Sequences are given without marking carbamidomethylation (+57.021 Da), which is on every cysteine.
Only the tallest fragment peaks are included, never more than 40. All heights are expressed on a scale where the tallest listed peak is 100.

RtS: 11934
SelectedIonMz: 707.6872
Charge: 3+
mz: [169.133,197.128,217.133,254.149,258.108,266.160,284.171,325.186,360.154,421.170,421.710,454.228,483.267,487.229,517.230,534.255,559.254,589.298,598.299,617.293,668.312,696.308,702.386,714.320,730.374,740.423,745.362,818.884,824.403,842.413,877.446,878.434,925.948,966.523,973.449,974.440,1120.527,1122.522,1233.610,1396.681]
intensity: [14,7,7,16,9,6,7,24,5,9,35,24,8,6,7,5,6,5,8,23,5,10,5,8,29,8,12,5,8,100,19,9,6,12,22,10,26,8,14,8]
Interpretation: ASLPVQEYLFMPFDQAHK
Conf.: secure
Other possibilities: n/a
Elemental formula: C99H145N23O27S
Theoretical neutral mass: 2120.0401 Da
Precursor error: -0.2 ppm
Share of listed intensity explained: 80%
Protein match: THO complex subunit 5 (THOC5, Q13769)
Protein positions: 239-256
Measured neutral mass: 2120.040 Da
Fragment matches:
| m/z | ion |
|---|---|
| 284.171 | y2 |
| 483.267 | y4 |
| 598.299 | y5 |
| 745.362 | y6 |
| 842.413 | y7 |
| 421.710 | y7(2+) |
| 973.449 | y8 |
| 487.229 | y8(2+) |
| 1120.527 | y9 |
| 1233.610 | y10 |
| 1396.681 | y11 |
| 266.160 | y2-H2O |
| 824.403 | y7-H2O |
| 818.884 | y13-NH3(2+) |
| 254.149 | b3-H2O |
| 169.133 | int. PV-CO |
| 197.128 | int. PV |
| 258.108 | int. QE |
| 325.186 | int. PVQ |
| 360.154 | int. PFD |
| 421.170 | int. QEY |
| 454.228 | int. PVQE |
| 534.255 | int. QEYL |
| 559.254 | int. PFDQA |
| 617.293 | int. PVQEY |
| 696.308 | int. PFDQAH |
| 730.374 | int. PVQEYL |

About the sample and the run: The sample was taken from Homo sapiens. Sample details: strain: K562; treatment: none (nuclear proteome); extract: nuclear extract, FASP digest; method: label-free, SAX fractionation; fraction: SAX pH 5. Fragmentation type: HCD.